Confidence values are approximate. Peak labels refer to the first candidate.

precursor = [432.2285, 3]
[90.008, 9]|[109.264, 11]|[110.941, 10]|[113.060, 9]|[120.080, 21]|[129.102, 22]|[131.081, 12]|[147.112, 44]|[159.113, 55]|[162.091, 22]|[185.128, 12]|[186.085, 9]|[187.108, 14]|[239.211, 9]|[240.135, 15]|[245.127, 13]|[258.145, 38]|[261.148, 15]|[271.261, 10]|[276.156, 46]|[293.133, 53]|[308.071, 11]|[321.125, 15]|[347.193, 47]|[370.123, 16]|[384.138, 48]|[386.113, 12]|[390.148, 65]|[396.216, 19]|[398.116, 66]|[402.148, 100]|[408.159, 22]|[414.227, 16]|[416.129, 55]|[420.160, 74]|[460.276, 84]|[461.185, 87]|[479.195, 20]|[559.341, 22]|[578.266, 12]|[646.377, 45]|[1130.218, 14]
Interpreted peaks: 147.112 (y1); 276.156 (y2); 347.193 (y3); 460.276 (y4); 559.341 (y5); 646.377 (y6); 321.125 (b2); 408.159 (b3); 479.195 (b4); 578.266 (b5); 129.102 (y1-H2O); 258.145 (y2-H2O); 390.148 (b3-H2O); 461.185 (b4-H2O); 162.091 (a1); 293.133 (a2); 159.113 (int(SV-CO)); 185.128 (int(LA)); 187.108 (int(SV)); 120.080 (immonium F)
Potential peptides:
  (+42.01)-FMSAVASVLAEK | 90%
Monoisotopic mass: 1293.6639 Da
Mass error: -0.2 ppm
Cleavages seen: 10 of 11
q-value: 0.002
Protein: Hemoglobin alpha, subunit D (HBAD, B5FXM1)
Species: Taeniopygia guttata
Residues the ladder does not order: F1-M2

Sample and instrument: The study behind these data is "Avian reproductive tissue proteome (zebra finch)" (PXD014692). Sample from Taeniopygia guttata. Conditions of this sample: run type: fraction series; extract: RIPA buffer protein extract, SDS-PAGE in-gel tryptic digest. The peptides come from proteins digested with trypsin. Fragmentation: HCD; instrument: Q Exactive.